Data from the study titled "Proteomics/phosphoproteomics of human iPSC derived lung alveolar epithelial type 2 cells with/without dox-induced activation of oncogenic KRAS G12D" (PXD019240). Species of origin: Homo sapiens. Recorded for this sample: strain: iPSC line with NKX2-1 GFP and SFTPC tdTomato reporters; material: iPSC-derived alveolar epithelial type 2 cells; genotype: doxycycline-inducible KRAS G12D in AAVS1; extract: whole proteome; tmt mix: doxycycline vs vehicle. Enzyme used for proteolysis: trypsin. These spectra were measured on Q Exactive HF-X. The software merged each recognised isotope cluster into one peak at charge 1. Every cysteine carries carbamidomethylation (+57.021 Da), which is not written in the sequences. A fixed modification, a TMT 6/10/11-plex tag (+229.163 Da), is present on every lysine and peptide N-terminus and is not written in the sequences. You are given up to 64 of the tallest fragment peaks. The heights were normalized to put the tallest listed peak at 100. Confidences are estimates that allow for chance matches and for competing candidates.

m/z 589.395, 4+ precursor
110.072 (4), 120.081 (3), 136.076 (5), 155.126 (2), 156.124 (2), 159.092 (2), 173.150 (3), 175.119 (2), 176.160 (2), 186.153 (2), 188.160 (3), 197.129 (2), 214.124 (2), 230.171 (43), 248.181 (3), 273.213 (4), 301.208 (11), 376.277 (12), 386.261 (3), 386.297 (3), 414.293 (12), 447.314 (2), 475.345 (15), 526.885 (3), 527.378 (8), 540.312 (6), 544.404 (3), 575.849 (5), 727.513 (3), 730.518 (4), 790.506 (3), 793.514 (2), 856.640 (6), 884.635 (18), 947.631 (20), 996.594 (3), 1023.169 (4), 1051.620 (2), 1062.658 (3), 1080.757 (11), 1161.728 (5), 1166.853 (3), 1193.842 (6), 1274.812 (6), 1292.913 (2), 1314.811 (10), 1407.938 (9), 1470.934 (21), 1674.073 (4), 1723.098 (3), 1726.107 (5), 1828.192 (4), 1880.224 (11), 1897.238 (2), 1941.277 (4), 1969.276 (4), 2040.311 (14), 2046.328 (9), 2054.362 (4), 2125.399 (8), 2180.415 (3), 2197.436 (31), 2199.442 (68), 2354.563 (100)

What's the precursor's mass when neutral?
The expression (m/z − 1.00728) × 4 evaluates to 2353.551 Da.

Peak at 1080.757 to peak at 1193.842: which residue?
Measured gap 113.085 versus residue mass 113.084: a match to leucine or isoleucine (L/I).

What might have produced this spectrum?
AIIKPVIVDKDVK
Reliability: 99%

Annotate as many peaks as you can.
2354.563 (parent); 230.171 (cleaved tag); 1470.934 (y9); 947.631 (y4); 884.635 (b4); 475.345 (y2); 414.293 (b2); 376.277 (y1); 1880.224 (b11); 301.208 (b1); 1080.757 (b6); 1407.938 (b9); 527.378 (b3); 1193.842 (b7); 1274.812 (y7); 856.640 (a4); 1161.728 (y6); 1941.277 (y11); 1828.192 (y10); 2054.362 (y12); 273.213 (a1); 1062.658 (y5); 386.297 (a2); 1292.913 (b8)